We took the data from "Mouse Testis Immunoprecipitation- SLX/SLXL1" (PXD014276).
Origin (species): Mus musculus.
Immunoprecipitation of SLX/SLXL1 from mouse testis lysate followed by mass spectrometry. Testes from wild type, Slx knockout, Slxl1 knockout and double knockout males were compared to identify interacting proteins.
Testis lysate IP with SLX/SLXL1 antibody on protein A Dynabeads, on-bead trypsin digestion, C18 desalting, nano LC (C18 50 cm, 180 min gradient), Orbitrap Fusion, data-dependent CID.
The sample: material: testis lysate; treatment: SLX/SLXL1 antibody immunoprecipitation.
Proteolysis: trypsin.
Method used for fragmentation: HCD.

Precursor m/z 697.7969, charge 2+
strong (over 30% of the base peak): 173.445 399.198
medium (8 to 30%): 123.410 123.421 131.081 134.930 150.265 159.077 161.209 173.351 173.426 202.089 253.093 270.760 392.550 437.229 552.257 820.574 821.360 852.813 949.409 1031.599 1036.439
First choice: SAEASGADC(cam)GDVQK (90%)
Modifications: carbamidomethylation on C9
Mass error: +0.9 ppm
Intensity explained: 19%
Cleavages seen: 4 of 13
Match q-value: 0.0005
Protein: RNA-binding protein 44 (Rbm44, Q3V089)
Species: Mus musculus
Precursor neutral mass: 1393.579 Da
Residues whose order the peaks leave open: S1-A2, E3-A4, G6-A7, D8-K14
Peak identities:
- 821.360: y7
- 949.409: y9 +GA
- 1036.439: y10 +S
- 159.077: b2 +SA
- 131.081: a2